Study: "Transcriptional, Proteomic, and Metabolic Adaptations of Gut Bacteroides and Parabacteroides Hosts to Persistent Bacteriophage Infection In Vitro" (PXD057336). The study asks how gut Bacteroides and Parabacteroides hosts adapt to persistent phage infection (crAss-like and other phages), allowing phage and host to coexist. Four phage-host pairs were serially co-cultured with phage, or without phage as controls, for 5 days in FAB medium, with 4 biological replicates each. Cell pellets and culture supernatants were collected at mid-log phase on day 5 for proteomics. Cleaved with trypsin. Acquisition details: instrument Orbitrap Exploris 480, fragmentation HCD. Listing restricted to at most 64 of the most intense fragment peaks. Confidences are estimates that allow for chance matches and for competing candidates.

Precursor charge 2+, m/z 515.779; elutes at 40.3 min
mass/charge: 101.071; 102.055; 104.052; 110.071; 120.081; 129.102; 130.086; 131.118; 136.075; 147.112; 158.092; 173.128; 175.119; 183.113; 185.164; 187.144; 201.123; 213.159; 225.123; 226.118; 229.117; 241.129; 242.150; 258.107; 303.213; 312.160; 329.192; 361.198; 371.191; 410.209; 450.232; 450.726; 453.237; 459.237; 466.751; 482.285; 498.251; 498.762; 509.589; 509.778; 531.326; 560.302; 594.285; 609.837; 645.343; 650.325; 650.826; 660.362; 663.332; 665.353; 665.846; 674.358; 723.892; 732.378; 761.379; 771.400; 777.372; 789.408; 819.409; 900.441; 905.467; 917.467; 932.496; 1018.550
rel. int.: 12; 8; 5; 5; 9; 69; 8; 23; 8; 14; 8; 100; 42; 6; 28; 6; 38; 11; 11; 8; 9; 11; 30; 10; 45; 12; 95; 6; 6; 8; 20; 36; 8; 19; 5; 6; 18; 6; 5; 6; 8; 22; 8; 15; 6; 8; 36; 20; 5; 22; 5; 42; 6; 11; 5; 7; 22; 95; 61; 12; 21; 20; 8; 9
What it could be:
#1 IQEELDKR | 0.99
Modified residues: none | Formula: C43H75N13O16 | Theoretical neutral mass: 1029.5455 Da | Backbone bonds with an ion: 6 of 7 | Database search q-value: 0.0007 | Observed mass: 1029.543 Da | Stretches of unproven order: L5-D6
Peak identities:
- immonium Q, 101.071
- immonium E, 102.055
- y1-NH3, 158.092
- y1, 175.119
- b2-NH3, 225.123
- b2, 242.150
- y2, 303.213
- b3, 371.191
- y7-H2O^2, 450.232
- y7-NH3^2, 450.726
- y7^2, 459.237
- y4, 531.326
- y5, 660.362
- y6-H2O, 771.400
- y6, 789.408
- y7-NH3, 900.441
- y7, 917.467